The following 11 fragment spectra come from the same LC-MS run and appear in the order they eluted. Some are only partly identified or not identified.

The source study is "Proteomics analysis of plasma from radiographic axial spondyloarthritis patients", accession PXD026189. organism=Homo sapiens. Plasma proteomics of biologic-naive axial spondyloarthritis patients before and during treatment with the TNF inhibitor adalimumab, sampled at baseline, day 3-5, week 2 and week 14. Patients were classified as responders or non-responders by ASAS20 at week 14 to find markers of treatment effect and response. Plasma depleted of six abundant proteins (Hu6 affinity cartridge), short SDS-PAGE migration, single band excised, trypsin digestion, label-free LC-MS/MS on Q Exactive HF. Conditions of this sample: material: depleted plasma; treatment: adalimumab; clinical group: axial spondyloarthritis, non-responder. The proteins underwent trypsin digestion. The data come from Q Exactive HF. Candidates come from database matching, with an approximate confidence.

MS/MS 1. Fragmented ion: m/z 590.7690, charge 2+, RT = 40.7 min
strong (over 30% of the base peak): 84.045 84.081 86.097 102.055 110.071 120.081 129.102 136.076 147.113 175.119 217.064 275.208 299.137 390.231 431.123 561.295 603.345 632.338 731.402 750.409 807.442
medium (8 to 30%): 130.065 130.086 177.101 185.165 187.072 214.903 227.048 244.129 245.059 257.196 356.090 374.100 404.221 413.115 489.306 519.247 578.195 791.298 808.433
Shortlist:
1. C(+39.99)TEGFNVDKK - fair
Labelled peaks: 129.102 y1-H2O, 275.208 y2, 431.123 b4, 147.113 y1, 603.345 y5, 120.081 imm F, 102.055 imm E, 807.442 y7, 217.064 a2, 84.081 imm K-NH3, 390.231 y3, 84.045 imm E-H2O, 750.409 y6, 130.086 y1-NH3, 245.059 b2, 356.090 b3-H2O, 227.048 b2-H2O, 374.100 b3, 244.129 int DK, 578.195 b5, 187.072 int EG, 404.221 y7++, 791.298 b7, 413.115 b4-H2O, 257.196 y2-H2O, 489.306 y4

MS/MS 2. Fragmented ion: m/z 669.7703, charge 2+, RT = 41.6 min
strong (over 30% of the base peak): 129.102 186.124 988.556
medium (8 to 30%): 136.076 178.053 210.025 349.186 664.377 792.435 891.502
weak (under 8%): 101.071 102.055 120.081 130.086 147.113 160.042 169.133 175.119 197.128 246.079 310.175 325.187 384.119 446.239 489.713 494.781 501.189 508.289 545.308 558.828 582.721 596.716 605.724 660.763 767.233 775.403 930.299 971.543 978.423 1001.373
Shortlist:
1. AC(+57.02)EPGVDYVYK plus a calcium ion in place of two protons (+37.947 Da), site not determined - tentative
Labelled peaks: 129.102 y1-H2O, 136.076 imm Y, 660.763 precursor-H2O++, 147.113 y1, 310.175 y2, 489.713 y8++, 767.233 b7, 978.423 y8, 130.086 y1-NH3, 930.299 b8, 102.055 imm E

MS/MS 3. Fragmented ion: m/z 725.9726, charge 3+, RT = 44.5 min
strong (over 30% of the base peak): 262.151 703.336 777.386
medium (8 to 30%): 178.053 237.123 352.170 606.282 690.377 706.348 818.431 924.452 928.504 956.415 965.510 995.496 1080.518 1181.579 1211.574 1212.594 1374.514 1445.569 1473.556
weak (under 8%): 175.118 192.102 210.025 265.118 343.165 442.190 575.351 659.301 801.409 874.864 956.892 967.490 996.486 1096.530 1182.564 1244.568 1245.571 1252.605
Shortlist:
1. YTYNYEAESSSGVPGTADSR with a sodium ion in place of a proton (+21.982 Da); the site is not settled - tentative
Labelled peaks: 703.336 y7, 262.151 y2, 352.170 y7++, 606.282 y6, 1374.514 b12, 237.123 a2, 956.415 y18++, 1473.556 b13, 265.118 b2, 175.118 y1, 343.165 y7-H2O++, 442.190 int PGTAD, 874.864 y17++

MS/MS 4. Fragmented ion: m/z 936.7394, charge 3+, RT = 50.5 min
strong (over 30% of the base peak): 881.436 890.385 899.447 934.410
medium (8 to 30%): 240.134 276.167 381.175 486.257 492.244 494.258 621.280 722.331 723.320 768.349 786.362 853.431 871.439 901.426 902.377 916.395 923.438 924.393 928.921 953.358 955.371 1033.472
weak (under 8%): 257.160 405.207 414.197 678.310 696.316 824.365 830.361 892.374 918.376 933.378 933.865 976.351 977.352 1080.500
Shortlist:
1. EGVQKEDIPPADLSDQVPDTESETR + an iron(III) ion in place of three protons (+52.911 Da) (site open) - tentative
Labelled peaks: 934.410 y8, 899.447 b8, 881.436 b8-H2O, 276.167 y2, 722.331 y6, 786.362 b7, 492.244 y4, 486.257 int KEDI, 621.280 y5, 768.349 b7-H2O, 916.395 y8-H2O, 723.320 b13++, 955.371 y17++, 1033.472 y9, 405.207 y3, 257.160 int QK, 414.197 b4

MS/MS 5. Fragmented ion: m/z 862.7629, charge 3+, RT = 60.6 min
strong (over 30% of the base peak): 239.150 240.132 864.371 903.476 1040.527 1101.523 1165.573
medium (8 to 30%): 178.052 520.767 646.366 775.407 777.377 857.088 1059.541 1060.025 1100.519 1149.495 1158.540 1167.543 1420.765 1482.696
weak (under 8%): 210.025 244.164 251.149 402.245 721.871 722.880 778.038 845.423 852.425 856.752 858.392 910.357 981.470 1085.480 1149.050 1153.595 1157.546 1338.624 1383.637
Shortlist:
1. QKPDGVFQEDAPVIHQEMIGGLR and a sodium ion in place of a proton (+21.982 Da), position not fixed by the fragments - tentative
Labelled peaks: 1165.573 y21++, 239.150 b2-H2O, 240.132 b2-NH3, 903.476 y8, 1040.527 y9, 775.407 y7, 857.088 precursor-NH3+++, 777.377 y21+++, 520.767 y9++, 646.366 y6, 1420.765 y13, 1149.495 b10-NH3, 856.752 precursor-H2O+++, 1153.595 y10, 981.470 y17++, 251.149 int IH, 402.245 y4

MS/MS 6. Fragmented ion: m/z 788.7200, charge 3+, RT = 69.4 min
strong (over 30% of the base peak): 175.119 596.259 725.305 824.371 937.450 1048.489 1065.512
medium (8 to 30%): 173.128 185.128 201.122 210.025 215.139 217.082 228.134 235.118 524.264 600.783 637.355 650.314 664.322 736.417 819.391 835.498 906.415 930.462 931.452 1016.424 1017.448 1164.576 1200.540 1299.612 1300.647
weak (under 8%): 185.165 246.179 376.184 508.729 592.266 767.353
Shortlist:
1. ALSKHQDFN(+0.98)SAVQLVENFC(+57.02)R - fair
2. ALSKHQ(+0.98)DFNSAVQLVENFC(+57.02)R - speculative
Protein match: Prothrombin (F2, P00734) | Protein positions: 244-263
Labelled peaks (top candidate): 824.371 y6, 937.450 y7, 1065.512 y8, 725.305 y5, 596.259 y4, 175.119 y1, 1048.489 y8-NH3, 173.128 int LS-CO, 1164.576 y9, 1299.612 b12, 1200.540 b11, 600.783 b11++, 201.122 int LS, 650.314 b12++, 228.134 int VQ, 185.128 b2, 592.266 b11-NH3++

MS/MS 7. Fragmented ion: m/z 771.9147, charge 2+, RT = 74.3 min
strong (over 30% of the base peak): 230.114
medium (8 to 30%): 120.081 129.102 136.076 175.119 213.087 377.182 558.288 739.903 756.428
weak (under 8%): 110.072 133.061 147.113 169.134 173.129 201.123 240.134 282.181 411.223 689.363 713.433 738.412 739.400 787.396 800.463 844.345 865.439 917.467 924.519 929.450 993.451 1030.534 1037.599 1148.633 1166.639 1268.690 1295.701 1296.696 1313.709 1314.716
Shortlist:
1. QKISEGLPALEFPN - good
Mods: none | Precursor mass error: +3.8 ppm | Protein match: Complement component C9 (C9, P02748) | Protein positions: 544-557 | Specificity: one end was not made by the enzyme
Labelled peaks: 230.114 y2, 120.081 imm F, 377.182 y3, 213.087 y2-NH3, 756.428 b7, 1314.716 b12 M+1, 1313.709 b12, 173.129 int IS-CO, 738.412 b7-H2O, 133.061 y1, 787.396 y7, 1296.696 b12-NH3, 411.223 int PALE, 1166.639 b11, 739.400 b7-NH3, 1295.701 b12-H2O, 201.123 int IS, 282.181 int LPA, 924.519 b9, 1148.633 b11-H2O, 240.134 b2-NH3, 1037.599 b10

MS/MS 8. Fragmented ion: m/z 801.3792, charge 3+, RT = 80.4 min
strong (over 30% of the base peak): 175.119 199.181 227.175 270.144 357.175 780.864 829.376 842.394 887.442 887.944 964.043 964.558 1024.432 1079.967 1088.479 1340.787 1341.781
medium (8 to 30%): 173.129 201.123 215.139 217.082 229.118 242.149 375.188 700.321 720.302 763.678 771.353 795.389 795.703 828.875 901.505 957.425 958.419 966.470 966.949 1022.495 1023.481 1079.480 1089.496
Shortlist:
1. LLQDEFPGIPSPLDAAVEC(+57.02)HR plus a potassium ion in place of a proton (+37.956 Da), site not determined - tentative
Labelled peaks: 199.181 a2, 842.394 y7, 227.175 b2, 175.119 y1, 357.175 int LQD, 1088.479 y19++, 1079.967 y19-NH3++, 201.123 int LD-CO, 771.353 y6, 700.321 y5, 795.703 precursor-NH3+++, 958.419 y17-NH3++, 1079.480 y19-H2O++, 229.118 int LD, 242.149 int LQ, 957.425 y8

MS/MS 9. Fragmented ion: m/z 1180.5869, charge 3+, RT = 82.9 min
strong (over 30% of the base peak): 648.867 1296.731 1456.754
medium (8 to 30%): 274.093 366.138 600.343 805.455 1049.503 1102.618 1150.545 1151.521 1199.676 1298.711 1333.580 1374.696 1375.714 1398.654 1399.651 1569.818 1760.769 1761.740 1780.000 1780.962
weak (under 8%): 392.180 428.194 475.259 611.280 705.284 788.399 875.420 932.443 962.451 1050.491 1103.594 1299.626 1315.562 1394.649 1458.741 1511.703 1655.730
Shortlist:
1. C(+57.02)TEEGKW(+15.99)SPELPVC(+57.02)APIIC(+57.02)PPPSIPTFATLR - speculative
Labelled peaks: 1296.731 y12, 1456.754 y13, 648.867 y12++, 1199.676 y11, 805.455 y7, 1333.580 b11, 1569.818 y14, 600.343 y11++, 1102.618 y10, 1780.000 y16, 1760.769 b15, 705.284 b6, 1315.562 b11-H2O, 428.194 int PVC(+57.02)A, 1511.703 b13-H2O

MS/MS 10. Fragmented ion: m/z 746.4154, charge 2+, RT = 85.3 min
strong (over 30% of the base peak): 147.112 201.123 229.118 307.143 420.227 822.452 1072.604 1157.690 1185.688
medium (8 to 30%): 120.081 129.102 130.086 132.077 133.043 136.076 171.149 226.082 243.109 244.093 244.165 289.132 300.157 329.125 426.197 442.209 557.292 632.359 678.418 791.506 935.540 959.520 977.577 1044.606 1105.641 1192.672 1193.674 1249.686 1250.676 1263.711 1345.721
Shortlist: not identified

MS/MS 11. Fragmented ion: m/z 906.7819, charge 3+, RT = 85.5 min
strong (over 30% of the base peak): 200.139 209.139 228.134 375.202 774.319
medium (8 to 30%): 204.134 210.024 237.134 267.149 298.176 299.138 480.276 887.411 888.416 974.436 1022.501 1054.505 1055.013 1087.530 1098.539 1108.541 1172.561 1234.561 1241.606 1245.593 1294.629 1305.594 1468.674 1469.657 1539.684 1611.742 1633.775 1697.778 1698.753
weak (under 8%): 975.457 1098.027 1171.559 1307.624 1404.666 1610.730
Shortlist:
1. NIFFSPLSISAAYAM(+15.99)LSLGAC(+57.02)SHSR selected as M+2 - firm
Mods: oxidation on M15 and carbamidomethylation on C21 | Protein match: Kallistatin (SERPINA4, P29622) | Protein positions: 74-98
Labelled peaks: 200.139 a2, 228.134 b2, 375.202 b3, 774.319 y7, 1468.674 y13, 974.436 y9, 1697.778 y16, 1305.594 y12, 1055.013 y20++ M+1, 1241.606 y12-CH4SO, 1633.775 y16-CH4SO, 1234.561 y11, 1087.530 y10, 1611.742 y15 M+1, 888.416 y8 M+1, 887.411 y8, 298.176 int SPL, 1539.684 y14, 1054.505 y20++, 1098.027 y21++, 1610.730 y15, 1404.666 y13-CH4SO, 1171.559 y22++